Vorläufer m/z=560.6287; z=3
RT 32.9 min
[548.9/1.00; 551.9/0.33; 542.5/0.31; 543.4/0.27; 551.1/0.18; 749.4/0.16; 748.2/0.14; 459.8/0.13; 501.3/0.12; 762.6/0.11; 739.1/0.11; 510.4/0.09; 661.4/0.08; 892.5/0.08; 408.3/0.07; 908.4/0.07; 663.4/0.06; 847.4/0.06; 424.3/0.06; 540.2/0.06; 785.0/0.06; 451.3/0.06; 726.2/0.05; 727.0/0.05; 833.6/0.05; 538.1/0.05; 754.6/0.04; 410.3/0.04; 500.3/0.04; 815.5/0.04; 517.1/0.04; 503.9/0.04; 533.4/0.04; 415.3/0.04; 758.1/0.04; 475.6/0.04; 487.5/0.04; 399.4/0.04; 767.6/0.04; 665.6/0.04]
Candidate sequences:
* NAFRN[Deamidated]GSVATTGTALAK (confidence 0.55)
* N[Deamidated]AFRNGSVATTGTALAK (confidence 0.10)
Localization is not certain.
Peak labels (best match): b8²⁺ (424.3); b9²⁺ (459.8); b10-H2O²⁺ or y11-H2O²⁺ (501.3); y11²⁺ or b10²⁺ (510.4); b11-H2O²⁺ (551.9); y7 or b6 (661.4); y15-H2O²⁺ (739.1); y15²⁺ (748.2); y8 (762.6); b16²⁺ (767.6); y9 (833.6); b8 (847.4)

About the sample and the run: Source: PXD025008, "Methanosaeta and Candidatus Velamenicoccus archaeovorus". Experimental condition: run type: fraction series; organism: Methanosaeta and Candidatus Velamenicoccus archaeovorus (enrichment culture); material: cells; medium: methanogenic medium with limonene as carbon source; extract: 10 000 S pellet (10kS cells); fraction: gel slice 01. The protease used was trypsin. Spectra were acquired by CID fragmentation; the instrument was LTQ Orbitrap Velos. Fragments were measured at unit resolution, so match them within 0.5 m/z.